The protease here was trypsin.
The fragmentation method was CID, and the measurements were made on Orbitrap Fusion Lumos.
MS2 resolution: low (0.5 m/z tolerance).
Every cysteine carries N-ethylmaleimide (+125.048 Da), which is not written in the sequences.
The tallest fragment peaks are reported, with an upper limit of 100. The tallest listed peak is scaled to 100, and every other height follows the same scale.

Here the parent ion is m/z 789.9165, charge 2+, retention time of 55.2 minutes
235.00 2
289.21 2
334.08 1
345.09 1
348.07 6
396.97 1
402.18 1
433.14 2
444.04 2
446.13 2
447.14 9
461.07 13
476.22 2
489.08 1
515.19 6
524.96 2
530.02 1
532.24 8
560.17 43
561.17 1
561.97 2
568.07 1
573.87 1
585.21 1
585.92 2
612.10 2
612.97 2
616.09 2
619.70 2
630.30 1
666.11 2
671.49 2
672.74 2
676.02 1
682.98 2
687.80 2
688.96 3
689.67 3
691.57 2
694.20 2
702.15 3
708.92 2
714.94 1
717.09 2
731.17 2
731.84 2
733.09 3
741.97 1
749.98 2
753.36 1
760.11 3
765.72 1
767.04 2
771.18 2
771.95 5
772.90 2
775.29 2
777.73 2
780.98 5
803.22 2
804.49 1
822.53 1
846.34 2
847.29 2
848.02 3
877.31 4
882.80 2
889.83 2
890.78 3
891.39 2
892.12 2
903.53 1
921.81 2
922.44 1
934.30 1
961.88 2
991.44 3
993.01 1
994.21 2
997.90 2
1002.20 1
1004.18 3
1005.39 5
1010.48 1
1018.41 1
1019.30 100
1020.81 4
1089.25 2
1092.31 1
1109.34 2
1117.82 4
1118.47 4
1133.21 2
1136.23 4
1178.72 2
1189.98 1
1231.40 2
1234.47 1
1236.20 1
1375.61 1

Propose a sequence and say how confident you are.
AYILVPGYGAQGGQGK 0.99

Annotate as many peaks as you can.
m/z 702.15: y8
m/z 1019.30: y11
m/z 1118.47: y12
m/z 616.09: y13^2
m/z 348.07: b3
m/z 461.07: b4
m/z 560.17: b5
m/z 877.31: b8
m/z 1005.39: b10
m/z 532.24: a5
m/z 780.98: precursor-H2O^2
m/z 561.17: b5 13C